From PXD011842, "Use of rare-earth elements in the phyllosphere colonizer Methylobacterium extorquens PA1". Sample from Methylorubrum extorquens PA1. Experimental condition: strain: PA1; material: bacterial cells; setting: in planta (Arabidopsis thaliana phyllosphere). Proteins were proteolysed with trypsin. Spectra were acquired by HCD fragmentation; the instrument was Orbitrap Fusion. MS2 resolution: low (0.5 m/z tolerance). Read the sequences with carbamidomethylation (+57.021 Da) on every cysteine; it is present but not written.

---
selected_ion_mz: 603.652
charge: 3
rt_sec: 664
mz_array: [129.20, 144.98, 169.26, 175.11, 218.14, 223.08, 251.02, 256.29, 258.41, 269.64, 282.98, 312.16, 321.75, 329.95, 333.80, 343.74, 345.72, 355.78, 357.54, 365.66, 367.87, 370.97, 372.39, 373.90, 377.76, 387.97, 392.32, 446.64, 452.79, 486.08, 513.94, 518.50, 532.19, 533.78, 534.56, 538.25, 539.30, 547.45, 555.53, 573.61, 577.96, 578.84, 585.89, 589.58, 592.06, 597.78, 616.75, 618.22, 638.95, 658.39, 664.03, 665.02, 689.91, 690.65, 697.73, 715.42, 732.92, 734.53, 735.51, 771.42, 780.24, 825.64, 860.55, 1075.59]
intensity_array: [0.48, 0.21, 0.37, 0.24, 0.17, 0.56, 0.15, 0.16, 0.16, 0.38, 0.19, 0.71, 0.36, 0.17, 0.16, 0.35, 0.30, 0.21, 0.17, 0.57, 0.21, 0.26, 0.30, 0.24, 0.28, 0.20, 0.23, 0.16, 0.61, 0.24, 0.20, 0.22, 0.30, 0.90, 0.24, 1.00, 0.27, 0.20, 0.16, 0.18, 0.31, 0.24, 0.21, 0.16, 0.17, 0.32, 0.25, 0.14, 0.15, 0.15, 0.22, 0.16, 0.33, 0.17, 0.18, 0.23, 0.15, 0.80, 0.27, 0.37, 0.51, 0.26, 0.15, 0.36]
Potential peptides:
1. SYEQRPVSKPVPEHR (confident, 99%)
Mods: none
Molecular formula: C79H125N25O24
Theoretical neutral mass: 1807.9329 Da
Explained intensity: 36%
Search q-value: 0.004
Protein: Uncharacterized protein (TK0001_5205, A0A1P8QK16)
Location: 20-34
Neutral mass: 1807.934 Da
Peaks accounted for:
  175.11 y1
  223.08 a2
  251.02 b2
  269.64 y4++
  312.16 y2
  367.87 y6++
  538.25 y4
  539.30 y4 M+1
  573.61 y10++
  577.96 b10-H2O++
  597.78 precursor-H2O+++
  715.42 y12++
  734.53 y6
  735.51 y6 M+1
  780.24 y13++
  860.55 b7
  1075.59 b9